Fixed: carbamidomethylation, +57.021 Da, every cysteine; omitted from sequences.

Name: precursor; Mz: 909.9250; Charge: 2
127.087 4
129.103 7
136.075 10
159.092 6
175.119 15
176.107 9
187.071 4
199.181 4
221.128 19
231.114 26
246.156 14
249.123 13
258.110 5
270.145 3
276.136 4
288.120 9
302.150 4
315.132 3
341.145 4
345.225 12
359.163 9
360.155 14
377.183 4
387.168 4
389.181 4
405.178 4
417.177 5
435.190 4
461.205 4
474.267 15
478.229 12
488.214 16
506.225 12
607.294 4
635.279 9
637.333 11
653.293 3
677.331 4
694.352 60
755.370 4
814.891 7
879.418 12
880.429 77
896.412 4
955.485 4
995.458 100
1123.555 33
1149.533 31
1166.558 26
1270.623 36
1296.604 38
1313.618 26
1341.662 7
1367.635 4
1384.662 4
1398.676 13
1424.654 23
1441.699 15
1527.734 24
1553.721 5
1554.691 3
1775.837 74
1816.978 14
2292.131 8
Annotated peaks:
136.075  imm(Y)
159.092  imm(W)
175.119  y1
187.071  int. EG
221.128  a2
231.114  b2-18
246.156  y2
249.123  b2
258.110  int. EGA
276.136  int. GAF
288.120  int. TEG
345.225  y3
360.155  b3-18
405.178  int. EGAF
417.177  b4-18
435.190  b4
461.205  b8-18^2
474.267  y4
478.229  a5
488.214  b5-18
506.225  b5
635.279  b6-18
637.333  y5
653.293  b6
677.331  y6-17
694.352  y6
880.429  y7
995.458  y8
1149.533  y9-17
1166.558  y9
1296.604  y10-17
1313.618  y10
1367.635  y11-17
1384.662  y11
1424.654  y12-17
1441.699  y12
Assignment: FTEGAFK(+43.01)DWGYEVAR (probable, 90%)
Modifications: carbamylation on K7
Explained intensity: 68%
Source protein: Isocitrate dehydrogenase [NADP] (icd, Q02NB5)
Protein positions: 238-252
Taxon: Pseudomonas aeruginosa
Precursor neutral mass: 1817.835 Da
Stretches of unproven order: F1-T2

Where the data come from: Taxon: Pseudomonas aeruginosa BWHPSA046. Experimental condition: strain: PAO1; material: total cell lysate; extract: streptavidin enrichment of desthiobiotin-clicked proteins. The digesting enzyme was trypsin. Instrument | Q Exactive Plus. The peak lists were processed by MaxQuant, which moves fragments of known charge to their 1+ m/z.